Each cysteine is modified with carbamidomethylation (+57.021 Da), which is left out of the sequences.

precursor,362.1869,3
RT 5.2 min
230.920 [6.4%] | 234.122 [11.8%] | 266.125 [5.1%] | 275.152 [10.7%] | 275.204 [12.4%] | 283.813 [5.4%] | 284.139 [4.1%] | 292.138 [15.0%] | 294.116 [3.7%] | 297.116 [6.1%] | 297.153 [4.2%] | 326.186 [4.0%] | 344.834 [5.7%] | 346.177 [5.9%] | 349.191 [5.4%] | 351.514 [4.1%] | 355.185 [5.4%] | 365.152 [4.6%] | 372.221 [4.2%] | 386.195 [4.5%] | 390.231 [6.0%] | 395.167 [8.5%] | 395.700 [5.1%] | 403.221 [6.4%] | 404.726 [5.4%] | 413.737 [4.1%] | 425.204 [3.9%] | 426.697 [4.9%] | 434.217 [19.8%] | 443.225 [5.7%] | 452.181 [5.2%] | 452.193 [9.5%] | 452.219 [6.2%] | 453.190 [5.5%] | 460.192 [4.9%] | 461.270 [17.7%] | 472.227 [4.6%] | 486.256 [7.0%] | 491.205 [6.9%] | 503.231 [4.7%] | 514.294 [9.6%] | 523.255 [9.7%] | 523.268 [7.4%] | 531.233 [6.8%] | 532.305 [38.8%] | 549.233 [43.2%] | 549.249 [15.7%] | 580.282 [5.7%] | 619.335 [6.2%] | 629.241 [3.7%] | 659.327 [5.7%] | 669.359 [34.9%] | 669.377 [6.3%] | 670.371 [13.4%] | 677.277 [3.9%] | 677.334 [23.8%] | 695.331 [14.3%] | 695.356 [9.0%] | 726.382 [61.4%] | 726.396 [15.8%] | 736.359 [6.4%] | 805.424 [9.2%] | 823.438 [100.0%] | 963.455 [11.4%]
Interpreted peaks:
275.204,y2
390.231,y3
461.270,y4
532.305,y5
669.377,y6
726.396,y7
823.438,y8
275.152,y8+++
695.331,b7
372.221,y3-H2O
514.294,y5-H2O
326.186,y6-H2O++
355.185,y7-NH3++
805.424,y8-H2O
403.221,y8-H2O++
234.122,a2
266.125,internal GHA
292.138,internal PGH
395.167,internal HAAD
Match: NFPGHAADKK, firm, 99%
PTMs: none; Monoisotopic mass: 1083.5461 Da; Precursor error: -6.7 ppm; Matched intensity: 41%; Backbone bonds with an ion: 7 of 9; From protein: Small ribosomal subunit protein uS19 (rpsS, Q9A8U9); Species: Caulobacter vibrioides; Measured neutral mass: 1083.539 Da; Order not shown by the fragments: N1-F2

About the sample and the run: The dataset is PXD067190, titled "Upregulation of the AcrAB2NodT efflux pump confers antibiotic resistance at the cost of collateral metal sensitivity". The biological source of the sample is Caulobacter vibrioides. The study asks what physiological cost comes from constitutive upregulation of the AcrAB2NodT efflux pump in a Caulobacter vibrioides tipR deletion mutant, which is sensitive to copper and other transition metals. Whole-cell proteomes of exponential-phase cultures, treated with copper for one hour, were analysed by LC-MS/MS. Conditions of this sample: material: whole cells (total protein fraction). The digesting enzyme was trypsin. Spectra from timsTOF Pro.